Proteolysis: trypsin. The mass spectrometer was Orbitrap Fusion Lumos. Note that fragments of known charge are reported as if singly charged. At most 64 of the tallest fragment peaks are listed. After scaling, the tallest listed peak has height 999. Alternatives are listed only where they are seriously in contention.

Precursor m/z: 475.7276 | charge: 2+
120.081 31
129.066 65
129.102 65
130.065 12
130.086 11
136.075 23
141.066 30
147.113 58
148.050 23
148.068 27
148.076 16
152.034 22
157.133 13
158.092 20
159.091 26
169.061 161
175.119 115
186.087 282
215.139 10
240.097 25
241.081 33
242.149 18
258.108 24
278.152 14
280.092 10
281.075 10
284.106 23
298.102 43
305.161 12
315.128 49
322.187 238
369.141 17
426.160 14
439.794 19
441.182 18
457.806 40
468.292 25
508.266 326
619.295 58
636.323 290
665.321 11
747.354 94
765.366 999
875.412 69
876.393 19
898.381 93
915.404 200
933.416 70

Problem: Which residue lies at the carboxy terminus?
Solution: R (arginine).

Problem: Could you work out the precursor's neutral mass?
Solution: 949.441 Da [(m/z − 1.00728) × 2].

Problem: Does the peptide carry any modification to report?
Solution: Negative.

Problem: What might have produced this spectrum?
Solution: GQEQWFR (prob. 0.99)

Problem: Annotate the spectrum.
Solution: [(120.081, "F immonium"), (158.092, "a2"), (159.091, "W immonium"), (169.061, "b2-NH3"), (175.119, "y1"), (186.087, "b2"), (240.097, "int. QE-H2O"), (258.108, "int. QE"), (298.102, "b3-NH3"), (305.161, "y2-NH3"), (315.128, "b3"), (322.187, "y2"), (426.160, "b4-NH3"), (508.266, "y3"), (619.295, "y4-NH3"), (636.323, "y4"), (747.354, "y5-H2O"), (765.366, "y5"), (875.412, "y6-H2O"), (876.393, "y6-NH3")]

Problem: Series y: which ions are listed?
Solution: y1, y2, y3, y4 and y5.

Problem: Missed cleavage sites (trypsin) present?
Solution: None present.